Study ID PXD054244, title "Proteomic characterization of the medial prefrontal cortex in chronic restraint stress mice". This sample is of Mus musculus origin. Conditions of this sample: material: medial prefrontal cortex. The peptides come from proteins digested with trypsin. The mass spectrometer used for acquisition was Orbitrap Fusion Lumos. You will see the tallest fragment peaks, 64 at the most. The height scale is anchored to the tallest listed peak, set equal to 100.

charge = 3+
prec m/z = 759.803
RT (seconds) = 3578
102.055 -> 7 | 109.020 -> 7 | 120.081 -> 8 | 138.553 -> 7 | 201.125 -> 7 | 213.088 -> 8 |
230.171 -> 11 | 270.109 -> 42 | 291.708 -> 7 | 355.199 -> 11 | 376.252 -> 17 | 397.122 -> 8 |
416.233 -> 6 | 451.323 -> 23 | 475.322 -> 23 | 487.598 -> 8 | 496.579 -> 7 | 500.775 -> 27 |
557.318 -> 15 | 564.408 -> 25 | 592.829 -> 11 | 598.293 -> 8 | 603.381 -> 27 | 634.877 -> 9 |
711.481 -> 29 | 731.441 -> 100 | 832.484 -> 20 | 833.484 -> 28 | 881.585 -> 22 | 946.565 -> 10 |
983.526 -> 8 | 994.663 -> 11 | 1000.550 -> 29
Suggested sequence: [TMTpro]-AVQQPDGLAVLGIFLK[TMTpro]
Assignment confidence: 99%
Mods: a TMTpro tag on the N-terminus and a TMTpro tag on K16
Elemental formula: C94[13C]14H179N21[15N]4O27
Matched intensity: 63%
Bond coverage: 10 of 15
Species: Mus musculus
Precursor neutral mass: 2276.387 Da
Labelled peaks: 451.32 y1, 564.41 y2, 711.48 y3, 881.59 y5, 994.66 y6, 376.25 b1, 475.32 b2, 603.38 b3, 731.44 b4, 1000.55 b7, 983.53 b7-NH3, 213.09 int(PD), 270.11 int(PDG), 120.08 Imm-F